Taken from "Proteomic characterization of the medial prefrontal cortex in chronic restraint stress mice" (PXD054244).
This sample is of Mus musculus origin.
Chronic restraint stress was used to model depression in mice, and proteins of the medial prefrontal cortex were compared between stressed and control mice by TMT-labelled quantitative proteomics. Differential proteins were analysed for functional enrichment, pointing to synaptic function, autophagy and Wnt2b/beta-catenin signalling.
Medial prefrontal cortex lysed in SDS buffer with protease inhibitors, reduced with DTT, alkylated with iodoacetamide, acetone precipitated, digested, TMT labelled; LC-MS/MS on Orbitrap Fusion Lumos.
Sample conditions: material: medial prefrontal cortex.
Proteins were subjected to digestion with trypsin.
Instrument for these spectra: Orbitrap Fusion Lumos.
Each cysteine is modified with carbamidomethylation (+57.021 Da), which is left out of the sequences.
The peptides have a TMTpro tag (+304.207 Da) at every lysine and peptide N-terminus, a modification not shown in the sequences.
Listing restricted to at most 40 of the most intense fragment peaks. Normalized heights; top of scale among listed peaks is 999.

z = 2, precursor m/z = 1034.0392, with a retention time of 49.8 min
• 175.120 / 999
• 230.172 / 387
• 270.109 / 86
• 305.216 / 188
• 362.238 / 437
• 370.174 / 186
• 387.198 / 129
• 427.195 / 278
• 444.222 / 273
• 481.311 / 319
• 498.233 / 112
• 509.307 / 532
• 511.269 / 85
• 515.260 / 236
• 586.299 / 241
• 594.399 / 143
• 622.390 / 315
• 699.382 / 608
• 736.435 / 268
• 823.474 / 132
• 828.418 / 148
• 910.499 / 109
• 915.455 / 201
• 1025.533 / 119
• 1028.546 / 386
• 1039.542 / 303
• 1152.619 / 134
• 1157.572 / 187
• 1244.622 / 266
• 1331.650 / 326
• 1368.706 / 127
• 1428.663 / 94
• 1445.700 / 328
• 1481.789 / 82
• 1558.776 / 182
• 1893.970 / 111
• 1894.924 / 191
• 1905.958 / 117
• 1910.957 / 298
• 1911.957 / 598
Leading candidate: GFLNSSELSELAAGPDR (99%)
Mods: only the fixed ones
Elemental formula: C83[13C]7H144N22[15N]2O31
Calculated monoisotopic mass: 2066.0605 Da
Precursor mass error: +1.6 ppm
Intensity explained: 81%
Backbone bonds with an ion: 15 of 16
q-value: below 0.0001
Protein: Elongation factor Ts, mitochondrial (Tsfm, Q9CZR8)
Order not fixed by the main ion series: P15-D16
Peak annotations:
- 175.120: y(1)
- 270.109: internal GPD
- 305.216: tag ion
- 362.238: b(1)
- 370.174: y(3)-NH3
- 387.198: y(3)
- 427.195: y(4)-NH3
- 444.222: y(4)
- 481.311: a(2)
- 498.233: y(5)-NH3
- 509.307: b(2)
- 515.260: y(5)
- 586.299: y(6)
- 594.399: a(3)
- 622.390: b(3)
- 699.382: y(7)
- 736.435: b(4)
- 823.474: b(5)
- 828.418: y(8)
- 910.499: b(6)
- 915.455: y(9)
- 1025.533: parent-NH3^2
- 1028.546: y(10)
- 1039.542: b(7)
- 1152.619: b(8)
- 1244.622: y(12)
- 1331.650: y(13)
- 1368.706: b(10)
- 1428.663: y(14)-NH3
- 1445.700: y(14)
- 1481.789: b(11)
- 1558.776: y(15)